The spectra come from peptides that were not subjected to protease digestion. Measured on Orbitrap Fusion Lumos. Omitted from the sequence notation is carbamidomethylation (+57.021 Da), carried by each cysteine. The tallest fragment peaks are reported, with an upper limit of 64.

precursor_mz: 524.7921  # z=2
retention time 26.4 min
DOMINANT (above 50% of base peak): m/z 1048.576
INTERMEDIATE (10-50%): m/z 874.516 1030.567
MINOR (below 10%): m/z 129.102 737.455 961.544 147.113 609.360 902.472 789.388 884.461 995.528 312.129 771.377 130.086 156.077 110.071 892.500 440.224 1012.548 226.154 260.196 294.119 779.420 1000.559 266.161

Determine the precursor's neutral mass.
A neutral mass of 1047.570 Da follows from (m/z − 1.00728) × 2.

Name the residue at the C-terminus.
K = lysine.

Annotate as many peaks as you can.
m/z 147.11: y1 +K
m/z 260.20: y2 +I
m/z 609.36: y5 +TFT
m/z 737.46: y6 +K
m/z 874.52: y7 +H
m/z 961.54: y8 +S
m/z 312.13: b3 +SSH
m/z 440.22: b4 +K
m/z 789.39: b7 +TFT
m/z 902.47: b8 +I
m/z 129.10: y1-H2O
m/z 130.09: y1-NH3
m/z 294.12: b3-H2O
m/z 771.38: b7-H2O
m/z 884.46: b8-H2O
m/z 1048.58: prec
m/z 110.07: imm(H)

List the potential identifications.
SSHKTFTIK
Match probability: 0.99

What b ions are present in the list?
b3, b4, b7 and b8.

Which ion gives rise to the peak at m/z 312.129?
What appears at m/z 312.129 is b3, namely the first 3 residues (SSH), charge 1+.

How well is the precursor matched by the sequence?
The calculated value is m/z 524.7929, and the resulting error is -1.6 ppm.